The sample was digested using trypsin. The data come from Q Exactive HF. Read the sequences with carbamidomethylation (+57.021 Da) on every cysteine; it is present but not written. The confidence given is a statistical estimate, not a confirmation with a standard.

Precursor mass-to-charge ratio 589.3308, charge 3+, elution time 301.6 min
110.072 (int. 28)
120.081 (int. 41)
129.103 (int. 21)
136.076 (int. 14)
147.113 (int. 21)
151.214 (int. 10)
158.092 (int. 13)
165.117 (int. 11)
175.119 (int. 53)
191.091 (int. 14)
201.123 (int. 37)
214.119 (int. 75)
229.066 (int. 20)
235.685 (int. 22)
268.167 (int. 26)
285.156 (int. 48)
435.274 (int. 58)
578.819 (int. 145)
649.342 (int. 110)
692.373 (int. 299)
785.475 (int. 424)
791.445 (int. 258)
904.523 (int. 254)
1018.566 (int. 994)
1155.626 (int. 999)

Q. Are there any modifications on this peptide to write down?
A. None.

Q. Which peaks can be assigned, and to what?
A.
- Imm-H, 110.072
- Imm-F, 120.081
- y1-NH3, 158.092
- y1, 175.119
- b2, 214.119
- int(NVA), 285.156
- y3, 435.274
- y5, 692.373
- y6, 791.445
- y7, 904.523
- y8, 1018.566
- y9, 1155.626

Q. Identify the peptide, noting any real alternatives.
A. {"VNVANIHNLVQELFR": "98%"}

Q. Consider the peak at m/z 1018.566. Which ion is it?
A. The ion observed at m/z 1018.566 is y8. It represents the last 8 residues (NLVQELFR), charge 1+.

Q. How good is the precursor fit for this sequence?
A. Theoretical m/z 589.3284; mass error +4.0 ppm.

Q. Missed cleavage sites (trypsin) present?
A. No missed cleavages.